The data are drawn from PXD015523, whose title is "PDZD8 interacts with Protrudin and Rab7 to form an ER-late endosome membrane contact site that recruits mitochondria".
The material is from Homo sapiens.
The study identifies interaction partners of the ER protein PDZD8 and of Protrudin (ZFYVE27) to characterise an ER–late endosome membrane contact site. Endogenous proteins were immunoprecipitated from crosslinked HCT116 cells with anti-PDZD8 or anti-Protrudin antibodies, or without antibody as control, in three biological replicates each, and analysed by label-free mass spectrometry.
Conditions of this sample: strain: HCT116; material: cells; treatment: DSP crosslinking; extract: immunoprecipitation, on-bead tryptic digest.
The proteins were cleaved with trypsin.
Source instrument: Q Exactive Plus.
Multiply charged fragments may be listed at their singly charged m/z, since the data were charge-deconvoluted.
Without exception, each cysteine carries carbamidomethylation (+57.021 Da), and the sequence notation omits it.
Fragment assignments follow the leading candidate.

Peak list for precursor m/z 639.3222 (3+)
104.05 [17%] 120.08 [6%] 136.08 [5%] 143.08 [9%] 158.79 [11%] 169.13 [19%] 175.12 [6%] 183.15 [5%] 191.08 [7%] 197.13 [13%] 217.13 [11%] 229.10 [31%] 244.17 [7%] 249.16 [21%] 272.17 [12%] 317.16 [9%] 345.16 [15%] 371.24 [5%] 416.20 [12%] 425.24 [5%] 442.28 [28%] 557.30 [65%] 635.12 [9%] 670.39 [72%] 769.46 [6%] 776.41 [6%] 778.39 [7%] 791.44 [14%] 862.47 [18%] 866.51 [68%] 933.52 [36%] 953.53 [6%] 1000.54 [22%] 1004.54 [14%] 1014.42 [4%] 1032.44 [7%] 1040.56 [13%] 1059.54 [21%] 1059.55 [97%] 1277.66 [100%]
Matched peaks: imm M 104.05, y1 175.12, y2 272.17, y3 371.24, int. PVLD 425.24, y4 442.28, y5 557.30, y6 670.39, y7 769.46, y15-H2O^2+ 776.41, y8 866.51, b11-H2O 1032.44
Peptide candidates: {"AGMSSNQSISSPVLDAVPR": "very strong, 99%"}
PTMs: none
Chemical formula: C79H134N24O29S
Theoretical neutral mass: 1914.9469 Da
Precursor mass error: -1.1 ppm
Explained intensity: 35%
Backbone bonds with an ion: 8 of 18
Protein's organism: Homo sapiens
Neutral mass: 1914.945 Da